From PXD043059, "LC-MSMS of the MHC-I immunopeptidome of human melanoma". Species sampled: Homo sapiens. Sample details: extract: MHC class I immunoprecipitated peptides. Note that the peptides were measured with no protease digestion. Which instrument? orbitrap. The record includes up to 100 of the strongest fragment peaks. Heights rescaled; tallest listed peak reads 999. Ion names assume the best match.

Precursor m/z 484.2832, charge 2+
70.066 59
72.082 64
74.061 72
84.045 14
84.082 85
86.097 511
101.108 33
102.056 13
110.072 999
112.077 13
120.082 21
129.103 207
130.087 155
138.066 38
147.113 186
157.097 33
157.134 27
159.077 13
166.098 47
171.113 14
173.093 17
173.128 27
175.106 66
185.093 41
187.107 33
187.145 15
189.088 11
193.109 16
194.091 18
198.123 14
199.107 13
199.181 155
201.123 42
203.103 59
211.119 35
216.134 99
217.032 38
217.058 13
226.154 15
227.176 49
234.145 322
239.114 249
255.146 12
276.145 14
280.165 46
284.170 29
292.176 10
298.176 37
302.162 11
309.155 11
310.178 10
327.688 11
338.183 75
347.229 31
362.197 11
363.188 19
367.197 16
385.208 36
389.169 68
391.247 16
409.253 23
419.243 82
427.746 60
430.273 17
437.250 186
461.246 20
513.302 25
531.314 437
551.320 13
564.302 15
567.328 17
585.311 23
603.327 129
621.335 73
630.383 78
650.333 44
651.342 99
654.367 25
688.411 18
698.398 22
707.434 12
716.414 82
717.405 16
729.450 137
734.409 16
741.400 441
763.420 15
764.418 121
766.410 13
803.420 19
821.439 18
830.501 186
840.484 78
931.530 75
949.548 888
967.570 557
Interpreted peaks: immonium P 70.066; immonium V 72.082; immonium T 74.061; immonium K-NH3 84.082; immonium L/I 86.097; immonium K 101.108; immonium H 110.072; y1-H2O 129.103; y1-NH3 130.087; y1 147.113; internal PS-CO 157.097; internal TV-CO 173.128; internal PS 185.093; internal TV 201.123; a2 211.119; y2-H2O 216.134; y2 234.145; b2 239.114; internal PSI-H2O 280.165; internal PSI 298.176; b3 338.183; y3 347.229; internal PSIS 385.208; a4 409.253; b4-H2O 419.243; b4 437.250; y5-H2O 513.302; y5 531.314; b6-H2O 603.327; b6 621.335; y6 630.383; b7-H2O 716.414; y7 729.450; y8 830.501
Top hit: HTVVPSISK
Confidence: very strong, 99%
PTMs: none
Formula: C43H74N12O13
Calculated mass: 966.5498 Da
Precursor error: +2.1 ppm
Cleavages seen: 7 of 8
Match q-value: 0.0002
Residues whose order the peaks leave open: P5-S6